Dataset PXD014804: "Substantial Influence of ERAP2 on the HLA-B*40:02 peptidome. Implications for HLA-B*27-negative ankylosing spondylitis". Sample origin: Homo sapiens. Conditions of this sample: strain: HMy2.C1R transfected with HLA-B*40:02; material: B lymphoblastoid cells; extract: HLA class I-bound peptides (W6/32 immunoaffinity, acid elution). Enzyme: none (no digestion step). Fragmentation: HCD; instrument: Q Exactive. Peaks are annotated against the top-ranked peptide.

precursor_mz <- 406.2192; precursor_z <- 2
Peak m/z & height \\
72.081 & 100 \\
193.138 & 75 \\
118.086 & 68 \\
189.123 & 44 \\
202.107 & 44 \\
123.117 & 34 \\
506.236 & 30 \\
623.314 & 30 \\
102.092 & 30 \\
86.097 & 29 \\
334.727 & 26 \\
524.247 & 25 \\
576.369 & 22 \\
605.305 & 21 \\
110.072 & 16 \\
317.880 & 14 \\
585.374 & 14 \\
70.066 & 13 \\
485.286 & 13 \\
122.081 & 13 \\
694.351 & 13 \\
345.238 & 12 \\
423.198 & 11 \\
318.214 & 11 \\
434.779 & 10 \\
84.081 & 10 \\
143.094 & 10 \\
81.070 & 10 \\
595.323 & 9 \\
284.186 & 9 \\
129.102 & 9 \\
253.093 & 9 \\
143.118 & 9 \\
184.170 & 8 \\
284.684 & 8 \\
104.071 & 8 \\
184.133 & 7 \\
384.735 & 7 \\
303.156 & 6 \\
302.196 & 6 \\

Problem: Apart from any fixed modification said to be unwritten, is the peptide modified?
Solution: No reportable modification.

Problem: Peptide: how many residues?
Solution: 8 amino acid residues.

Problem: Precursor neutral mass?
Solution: 810.424 Da, found by subtracting 1.00728 from the m/z and multiplying the difference by 2.

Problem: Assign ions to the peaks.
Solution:
118.09 → y1
189.12 → y2
253.09 → b2
423.20 → b4
524.25 → b5
623.31 → b6
694.35 → b7
506.24 → b5-H2O
605.31 → b6-H2O
303.16 → b6-H2O^2+
595.32 → a6
72.08 → imm V
86.10 → imm L/I
110.07 → imm H

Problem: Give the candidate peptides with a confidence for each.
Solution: {"HDGITVAV": "98%"}

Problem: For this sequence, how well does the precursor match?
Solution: Error in ppm: +0.3 (calculated m/z 406.2191).

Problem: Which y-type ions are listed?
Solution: y1 and y2.